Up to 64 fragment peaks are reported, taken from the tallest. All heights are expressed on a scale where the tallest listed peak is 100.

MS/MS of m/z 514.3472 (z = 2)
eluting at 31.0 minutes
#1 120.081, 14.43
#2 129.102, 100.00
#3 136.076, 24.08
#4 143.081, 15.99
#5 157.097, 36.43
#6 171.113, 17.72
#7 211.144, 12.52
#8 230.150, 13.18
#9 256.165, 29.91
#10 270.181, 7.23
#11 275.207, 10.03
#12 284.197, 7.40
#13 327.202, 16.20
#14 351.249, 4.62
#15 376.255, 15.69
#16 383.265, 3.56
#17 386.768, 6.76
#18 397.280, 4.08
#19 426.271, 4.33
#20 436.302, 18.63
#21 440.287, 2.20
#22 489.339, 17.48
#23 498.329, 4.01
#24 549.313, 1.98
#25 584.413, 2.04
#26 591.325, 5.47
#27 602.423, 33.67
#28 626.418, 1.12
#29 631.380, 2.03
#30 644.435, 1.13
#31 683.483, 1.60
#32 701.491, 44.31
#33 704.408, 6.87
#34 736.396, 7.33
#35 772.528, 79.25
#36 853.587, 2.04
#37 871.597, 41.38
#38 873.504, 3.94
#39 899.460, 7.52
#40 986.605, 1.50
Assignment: GVVAVLLTKK
Conf.: 0.99
Could also be: nothing close
Mods: none
Mass error: -0.3 ppm
Backbone bonds with an ion: 7 of 9
Source protein: Fatty acid synthase (FASN, P49327)
Protein's organism: Homo sapiens
Measured neutral mass: 1026.680 Da
Matched peaks:
- a2, 129.102
- b2, 157.097
- internal-VA, 171.113
- internal-TK, 230.150
- b3, 256.165
- internal-VVA, 270.181
- y2, 275.207
- internal-AVL, 284.197
- b4, 327.202
- y6++, 351.249
- y3, 376.255
- internal-VAVL, 383.265
- y7++, 386.768
- internal-AVLL, 397.280
- b5, 426.271
- y8++, 436.302
- y4, 489.339
- y5-H2O, 584.413
- y5, 602.423
- y6-H2O, 683.483
- y6, 701.491
- y7, 772.528
- y8-H2O, 853.587
- y8, 871.597

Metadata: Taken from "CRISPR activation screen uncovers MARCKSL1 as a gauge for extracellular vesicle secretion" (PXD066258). The biological material was derived from Homo sapiens. Enzyme used for proteolysis: trypsin. Dissociation method: HCD.